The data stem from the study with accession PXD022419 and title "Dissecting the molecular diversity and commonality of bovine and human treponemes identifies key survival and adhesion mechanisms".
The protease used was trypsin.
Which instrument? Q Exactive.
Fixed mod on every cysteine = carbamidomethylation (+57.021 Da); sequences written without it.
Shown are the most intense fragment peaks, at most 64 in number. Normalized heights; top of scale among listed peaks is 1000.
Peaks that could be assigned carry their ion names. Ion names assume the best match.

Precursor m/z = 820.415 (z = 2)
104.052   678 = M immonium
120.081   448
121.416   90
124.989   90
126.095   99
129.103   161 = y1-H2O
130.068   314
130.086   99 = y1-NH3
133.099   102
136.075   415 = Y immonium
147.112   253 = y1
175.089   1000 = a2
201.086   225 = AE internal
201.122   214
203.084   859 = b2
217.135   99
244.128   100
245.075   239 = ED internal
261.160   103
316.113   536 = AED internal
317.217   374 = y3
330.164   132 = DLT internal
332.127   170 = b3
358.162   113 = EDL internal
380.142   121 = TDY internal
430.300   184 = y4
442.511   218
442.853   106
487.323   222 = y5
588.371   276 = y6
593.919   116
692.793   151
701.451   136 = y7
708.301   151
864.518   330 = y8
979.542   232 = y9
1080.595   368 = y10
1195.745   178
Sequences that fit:
1. MAEDLTDYLTGLGLK (prob. 99%)
Monoisotopic mass: 1638.8175 Da
Intensity explained: 73%
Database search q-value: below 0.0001
Precursor neutral mass: 1638.815 Da
Residues whose order the peaks leave open: M1-A2, D4-L5, G13-L14